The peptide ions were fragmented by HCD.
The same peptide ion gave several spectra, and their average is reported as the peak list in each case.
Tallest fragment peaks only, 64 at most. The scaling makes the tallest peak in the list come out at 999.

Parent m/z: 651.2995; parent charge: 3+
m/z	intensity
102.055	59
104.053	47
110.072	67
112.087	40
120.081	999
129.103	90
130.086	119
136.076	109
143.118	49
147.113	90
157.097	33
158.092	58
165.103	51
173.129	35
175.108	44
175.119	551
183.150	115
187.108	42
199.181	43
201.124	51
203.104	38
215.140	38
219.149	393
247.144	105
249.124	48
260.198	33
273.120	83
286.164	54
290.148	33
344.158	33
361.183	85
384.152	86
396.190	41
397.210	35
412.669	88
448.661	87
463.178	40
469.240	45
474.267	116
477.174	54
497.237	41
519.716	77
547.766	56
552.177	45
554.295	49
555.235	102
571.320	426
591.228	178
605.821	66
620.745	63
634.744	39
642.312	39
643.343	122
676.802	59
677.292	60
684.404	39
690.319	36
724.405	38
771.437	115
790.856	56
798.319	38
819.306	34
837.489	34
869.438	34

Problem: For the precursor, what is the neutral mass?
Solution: 1950.877 Da, calculated as (m/z − 1.00728) × 3.

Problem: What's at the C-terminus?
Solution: That is arginine (R).

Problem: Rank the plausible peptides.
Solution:
1. FVEFYGDGLDSLPLADR, carrying a potassium ion in place of a proton (+37.956 Da) at an undetermined site (99%)

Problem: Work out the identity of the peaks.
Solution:
102.06 → Imm-E
112.09 → Imm-R-NH3
120.08 → Imm-F
136.08 → Imm-Y
158.09 → y_1-NH3+
173.13 → int. SL-CO
175.12 → y_1+
201.12 → int. SL
219.15 → a_2+
247.14 → b_2+
273.12 → y_2-NH3+
286.16 → y_5++
290.15 → y_2+
344.16 → y_3-NH3+
361.18 → y_3+
397.21 → int. PLAD
474.27 → y_4+
554.30 → y_5-NH3+
571.32 → y_5+
684.40 → y_6+
771.44 → y_7+
869.44 → y_8-NH3+

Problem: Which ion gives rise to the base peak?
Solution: The peak at m/z 120.081 comes from Imm-F, that is, the immonium ion of phenylalanine.

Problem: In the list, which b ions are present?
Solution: b2.

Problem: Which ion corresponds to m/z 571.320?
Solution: Identity of m/z 571.320: y_5+ - the last 5 residues (PLADR), charge 1+.